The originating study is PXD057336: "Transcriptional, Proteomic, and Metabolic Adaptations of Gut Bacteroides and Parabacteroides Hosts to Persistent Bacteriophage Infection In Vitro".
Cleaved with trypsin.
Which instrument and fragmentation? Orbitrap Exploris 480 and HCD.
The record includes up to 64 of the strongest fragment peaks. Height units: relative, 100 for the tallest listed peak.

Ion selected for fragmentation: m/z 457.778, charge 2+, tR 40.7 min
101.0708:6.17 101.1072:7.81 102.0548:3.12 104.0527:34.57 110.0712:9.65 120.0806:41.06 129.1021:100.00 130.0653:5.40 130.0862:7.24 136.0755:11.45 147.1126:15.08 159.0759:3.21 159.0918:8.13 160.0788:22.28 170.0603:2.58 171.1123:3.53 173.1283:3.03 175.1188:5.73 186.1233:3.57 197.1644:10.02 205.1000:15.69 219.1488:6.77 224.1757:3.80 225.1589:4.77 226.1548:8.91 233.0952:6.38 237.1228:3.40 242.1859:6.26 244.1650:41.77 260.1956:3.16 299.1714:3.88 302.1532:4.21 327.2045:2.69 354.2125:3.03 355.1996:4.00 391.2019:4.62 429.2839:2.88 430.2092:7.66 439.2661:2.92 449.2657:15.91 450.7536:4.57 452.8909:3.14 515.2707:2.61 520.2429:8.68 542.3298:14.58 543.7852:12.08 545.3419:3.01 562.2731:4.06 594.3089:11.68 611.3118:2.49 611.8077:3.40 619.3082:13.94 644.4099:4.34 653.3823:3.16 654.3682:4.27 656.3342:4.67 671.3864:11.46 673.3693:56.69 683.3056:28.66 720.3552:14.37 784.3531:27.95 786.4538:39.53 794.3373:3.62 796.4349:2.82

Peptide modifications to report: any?
No, there is none to report.

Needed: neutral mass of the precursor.
Evaluating 2 × (m/z − 1.00728) gives 913.541 Da.

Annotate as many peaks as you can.
147.11 (y1 +K) | 244.17 (y2 +P) | 542.33 (y5 +GLQ) | 673.37 (y6 +M) | 786.45 (y7 +L) | 242.19 (b2 +KL) | 671.39 (b6) | 129.10 (y1-18) | 130.09 (y1-17) | 226.15 (y2-18) | 354.21 (y3-18) | 355.20 (y3-17) | 224.18 (b2-18) | 225.16 (b2-17) | 653.38 (b6-18) | 654.37 (b6-17) | 101.11 (a1) | 449.27 (precursor-17^2+) | 299.17 (int GLQ) | 302.15 (int LMG) | 430.21 (int MGLQ) | 101.07 (immonium Q) | 104.05 (immonium M)

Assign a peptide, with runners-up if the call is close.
{"KLMGLQPK": 0.90, "KLMGIQPK": 0.10}
The I/L forms fit the peaks equally well.
Apparently also in the isolation window: MTYEM(ox)PK, 2+, precursor 458.20. Ions: 233.10 (b2) | 391.20 (y3) | 520.24 (y4) | 683.31 (y5) | 784.35 (y6)